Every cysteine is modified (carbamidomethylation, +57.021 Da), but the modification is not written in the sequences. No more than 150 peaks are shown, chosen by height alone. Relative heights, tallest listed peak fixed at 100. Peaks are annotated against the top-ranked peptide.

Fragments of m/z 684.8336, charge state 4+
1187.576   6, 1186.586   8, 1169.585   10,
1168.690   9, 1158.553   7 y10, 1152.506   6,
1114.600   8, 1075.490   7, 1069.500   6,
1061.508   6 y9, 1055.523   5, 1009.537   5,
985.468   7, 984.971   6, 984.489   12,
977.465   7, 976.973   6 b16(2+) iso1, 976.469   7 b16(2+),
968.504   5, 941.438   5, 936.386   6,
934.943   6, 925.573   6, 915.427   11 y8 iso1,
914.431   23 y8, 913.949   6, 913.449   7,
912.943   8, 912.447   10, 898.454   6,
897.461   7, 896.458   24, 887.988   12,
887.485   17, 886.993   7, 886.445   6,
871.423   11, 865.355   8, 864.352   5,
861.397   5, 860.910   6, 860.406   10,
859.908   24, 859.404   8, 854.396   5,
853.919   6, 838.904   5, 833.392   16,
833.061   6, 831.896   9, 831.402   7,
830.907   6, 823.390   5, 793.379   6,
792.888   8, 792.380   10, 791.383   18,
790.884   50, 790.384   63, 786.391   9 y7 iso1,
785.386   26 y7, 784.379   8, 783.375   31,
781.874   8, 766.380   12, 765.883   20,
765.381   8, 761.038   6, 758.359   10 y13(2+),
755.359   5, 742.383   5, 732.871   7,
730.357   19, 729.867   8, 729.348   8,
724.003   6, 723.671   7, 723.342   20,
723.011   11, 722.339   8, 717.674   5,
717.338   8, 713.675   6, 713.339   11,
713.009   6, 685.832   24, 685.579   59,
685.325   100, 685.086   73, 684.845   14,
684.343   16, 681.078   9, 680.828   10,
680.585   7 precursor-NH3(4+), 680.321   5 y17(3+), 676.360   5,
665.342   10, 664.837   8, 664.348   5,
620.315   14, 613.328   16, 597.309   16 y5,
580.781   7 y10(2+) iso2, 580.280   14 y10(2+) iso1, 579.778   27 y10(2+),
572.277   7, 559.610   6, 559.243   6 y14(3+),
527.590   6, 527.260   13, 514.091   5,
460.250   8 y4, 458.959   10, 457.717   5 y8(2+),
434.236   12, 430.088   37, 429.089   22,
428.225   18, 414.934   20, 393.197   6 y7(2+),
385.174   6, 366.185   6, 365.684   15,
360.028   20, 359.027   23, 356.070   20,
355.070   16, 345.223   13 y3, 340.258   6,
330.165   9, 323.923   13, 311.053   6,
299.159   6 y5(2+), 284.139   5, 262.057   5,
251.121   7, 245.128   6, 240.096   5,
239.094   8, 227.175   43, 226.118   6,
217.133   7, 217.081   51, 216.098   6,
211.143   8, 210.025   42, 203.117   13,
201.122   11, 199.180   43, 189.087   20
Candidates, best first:
1. RVGNDRHLICIEDPFETSHDLGR (confidence 90%)
PTMs: only the fixed ones
Elemental formula: C115H182N38O38S
Calculated mass: 2735.3198 Da
Explained intensity: 12%
Backbone bonds with an ion: 10 of 22
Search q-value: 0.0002

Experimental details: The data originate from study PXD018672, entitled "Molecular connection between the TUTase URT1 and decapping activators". Sample: Arabidopsis thaliana. Proteolysis: trypsin.